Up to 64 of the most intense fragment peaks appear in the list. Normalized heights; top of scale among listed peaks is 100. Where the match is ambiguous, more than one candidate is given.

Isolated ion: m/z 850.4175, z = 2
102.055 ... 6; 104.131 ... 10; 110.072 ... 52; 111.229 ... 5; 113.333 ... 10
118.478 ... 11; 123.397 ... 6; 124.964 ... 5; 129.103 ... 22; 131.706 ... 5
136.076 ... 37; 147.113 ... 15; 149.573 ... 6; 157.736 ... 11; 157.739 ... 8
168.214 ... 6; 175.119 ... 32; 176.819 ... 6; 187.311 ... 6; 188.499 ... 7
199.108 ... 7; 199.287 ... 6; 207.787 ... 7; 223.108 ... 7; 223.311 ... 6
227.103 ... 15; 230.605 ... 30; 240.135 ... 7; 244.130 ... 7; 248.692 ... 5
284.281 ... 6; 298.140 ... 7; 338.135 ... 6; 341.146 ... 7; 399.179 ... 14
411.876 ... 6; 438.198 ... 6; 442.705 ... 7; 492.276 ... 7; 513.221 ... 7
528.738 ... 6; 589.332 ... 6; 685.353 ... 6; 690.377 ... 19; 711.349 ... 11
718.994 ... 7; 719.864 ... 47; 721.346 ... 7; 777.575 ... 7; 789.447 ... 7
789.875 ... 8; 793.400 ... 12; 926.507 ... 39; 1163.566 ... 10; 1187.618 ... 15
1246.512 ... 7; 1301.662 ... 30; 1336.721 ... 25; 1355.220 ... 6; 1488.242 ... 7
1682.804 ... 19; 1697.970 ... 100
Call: NFHNNFHVTAETLR, 0.99
Modifications: none; Elemental formula: C75H110N24O22; Monoisotopic mass: 1698.8227 Da; Explained intensity: 36%; Bond coverage: 9 of 13; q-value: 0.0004
Interpreted peaks: 175.119 y(1), 589.332 y(5), 690.377 y(6), 789.447 y(7), 926.507 y(8), 1187.618 y(10), 1301.662 y(11), 719.864 y(12)++, 793.400 y(13)++, 399.179 b(3), 513.221 b(4), 711.349 y(12)-NH3++, 102.055 imm(E), 110.072 imm(H)

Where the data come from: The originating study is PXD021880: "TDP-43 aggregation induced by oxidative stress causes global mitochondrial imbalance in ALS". The biological material was derived from Mus musculus. Digestion of the proteins employed trypsin. Acquired on Q Exactive HF. Fragments with a clear isotope pattern were recalculated as singly charged ions.